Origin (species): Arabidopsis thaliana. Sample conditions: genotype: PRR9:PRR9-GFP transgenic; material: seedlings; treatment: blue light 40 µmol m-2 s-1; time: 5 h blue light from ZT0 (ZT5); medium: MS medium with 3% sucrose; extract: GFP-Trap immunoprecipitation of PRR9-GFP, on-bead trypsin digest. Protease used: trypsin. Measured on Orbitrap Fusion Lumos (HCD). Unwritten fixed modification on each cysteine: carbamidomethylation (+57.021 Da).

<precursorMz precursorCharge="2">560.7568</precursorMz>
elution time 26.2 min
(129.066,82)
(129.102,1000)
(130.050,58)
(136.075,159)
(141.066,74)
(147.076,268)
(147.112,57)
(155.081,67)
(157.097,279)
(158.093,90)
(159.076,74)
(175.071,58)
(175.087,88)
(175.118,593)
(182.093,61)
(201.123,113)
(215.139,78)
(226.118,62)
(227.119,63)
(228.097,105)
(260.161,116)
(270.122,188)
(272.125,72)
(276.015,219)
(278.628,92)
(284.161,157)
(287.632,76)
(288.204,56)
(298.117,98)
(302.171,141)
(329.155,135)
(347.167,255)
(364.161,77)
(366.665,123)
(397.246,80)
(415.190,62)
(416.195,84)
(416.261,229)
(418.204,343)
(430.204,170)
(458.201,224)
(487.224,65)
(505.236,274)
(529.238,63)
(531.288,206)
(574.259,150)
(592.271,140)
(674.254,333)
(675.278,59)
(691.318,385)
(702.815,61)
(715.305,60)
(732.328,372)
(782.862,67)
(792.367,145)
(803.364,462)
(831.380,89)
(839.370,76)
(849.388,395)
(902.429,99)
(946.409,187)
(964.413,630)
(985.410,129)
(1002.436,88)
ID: GVDGTCDQIR
ID confidence: 99%
Chemical formula: C43H73N15O18S; Share of listed intensity explained: 40%; Bonds covered: 8 of 9; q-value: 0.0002; Residues the ladder does not order: G1-V2
Explained peaks: 129.102 a2+, 141.066 internal GT-H2O, 157.097 b2+, 158.093 y1-NH3+, 159.076 internal GT, 175.118 y1+, 272.125 b3+, 288.204 y2+, 416.195 y7-H2O++, 416.261 y3+, 531.288 y4+, 691.318 y5+, 792.367 y6+, 831.380 y7-H2O+, 849.388 y7+, 964.413 y8+